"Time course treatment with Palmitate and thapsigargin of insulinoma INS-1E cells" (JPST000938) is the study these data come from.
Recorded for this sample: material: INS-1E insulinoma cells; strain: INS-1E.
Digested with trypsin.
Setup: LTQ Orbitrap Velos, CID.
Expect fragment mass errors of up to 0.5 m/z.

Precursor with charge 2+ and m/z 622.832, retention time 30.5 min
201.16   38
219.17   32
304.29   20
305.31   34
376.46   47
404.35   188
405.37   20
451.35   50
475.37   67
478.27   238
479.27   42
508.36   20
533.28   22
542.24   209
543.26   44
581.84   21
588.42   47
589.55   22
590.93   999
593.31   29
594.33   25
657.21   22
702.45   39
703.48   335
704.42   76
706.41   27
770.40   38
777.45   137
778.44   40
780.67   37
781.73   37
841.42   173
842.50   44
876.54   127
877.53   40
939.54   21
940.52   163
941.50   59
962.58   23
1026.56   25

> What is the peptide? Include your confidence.
(itraq8)-VAIDM(ox)GYR
Confidence in the match: 99%

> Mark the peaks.
m/z 703.48: b4
m/z 542.24: y4
m/z 404.35: b1
m/z 841.42: y7
m/z 704.42: b4 M+1
m/z 475.37: b2
m/z 588.42: b3
m/z 376.46: a1
m/z 842.50: y7 M+1
m/z 543.26: y4 M+1
m/z 770.40: y6
m/z 657.21: y5
m/z 589.55: b3 M+1
m/z 405.37: b1 M+1

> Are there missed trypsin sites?
No, none.

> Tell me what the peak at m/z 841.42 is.
m/z 841.42 is due to y7, that is, the last 7 residues (AIDMGYR), charge 1+.